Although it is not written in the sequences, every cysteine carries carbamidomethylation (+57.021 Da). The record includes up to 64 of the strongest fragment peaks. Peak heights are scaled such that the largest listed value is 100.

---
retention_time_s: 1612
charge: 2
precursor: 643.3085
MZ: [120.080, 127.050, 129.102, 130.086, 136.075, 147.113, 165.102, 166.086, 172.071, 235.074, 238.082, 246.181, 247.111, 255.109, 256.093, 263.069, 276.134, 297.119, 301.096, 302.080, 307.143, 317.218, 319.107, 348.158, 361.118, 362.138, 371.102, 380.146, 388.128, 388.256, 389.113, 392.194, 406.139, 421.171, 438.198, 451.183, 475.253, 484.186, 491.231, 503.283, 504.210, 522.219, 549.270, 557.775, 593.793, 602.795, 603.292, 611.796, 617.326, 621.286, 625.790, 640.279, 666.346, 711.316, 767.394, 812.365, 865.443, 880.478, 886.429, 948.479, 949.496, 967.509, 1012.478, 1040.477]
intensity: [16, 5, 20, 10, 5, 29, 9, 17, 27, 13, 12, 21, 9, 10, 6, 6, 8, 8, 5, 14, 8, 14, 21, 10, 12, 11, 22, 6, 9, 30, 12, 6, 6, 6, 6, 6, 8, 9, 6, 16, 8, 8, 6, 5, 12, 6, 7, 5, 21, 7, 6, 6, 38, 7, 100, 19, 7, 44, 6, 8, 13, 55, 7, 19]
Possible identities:
1. GNM[Oxidation]SLTYDAAVK - 0.99
Modified residues: oxidation on M3
Calculated mass: 1284.6020 Da
Mass error: +0.3 ppm
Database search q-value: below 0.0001
Observed mass: 1284.602 Da
Residues whose order the peaks leave open: G1-N2
Peak assignments: y1-H2O = 129.102; y1-NH3 = 130.086; immonium Y = 136.075; y1 = 147.113; b2 = 172.071; internal M[Oxidation]S = 235.074; y2 = 246.181; b3-CH4SO = 255.109; b3-H2O = 301.096; b3-NH3 = 302.080; y3 = 317.218; b3 = 319.107; internal M[Oxidation]SL = 348.158; internal TYD = 380.146; b4-H2O = 388.128; y4 = 388.256; b4-NH3 = 389.113; b4 = 406.139; internal YDAA = 421.171; internal TYDA = 451.183; y9-H2O++ = 475.253; y5 = 503.283; y10++ = 557.775; y6 = 666.346; y7 = 767.394; y8 = 880.478; y9-H2O = 949.496; y9 = 967.509
Likely co-fragmented peptide: VM[Oxidation]DLTATTMCK/2 at m/z 643.79, with b2 = 247.111; y2 = 307.143; b3 = 362.138; y5 = 640.279; y6 = 711.316; y7 = 812.365; y9 = 1040.477

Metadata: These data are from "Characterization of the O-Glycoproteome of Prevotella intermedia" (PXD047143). The sample derives from Prevotella intermedia ATCC 25611 = DSM 20706. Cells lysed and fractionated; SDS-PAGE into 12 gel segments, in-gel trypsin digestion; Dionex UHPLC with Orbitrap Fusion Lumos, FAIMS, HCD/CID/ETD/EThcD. Conditions of this sample: strain: ATCC 25611. The digesting enzyme was trypsin. MS/MS acquired on Orbitrap Fusion Lumos.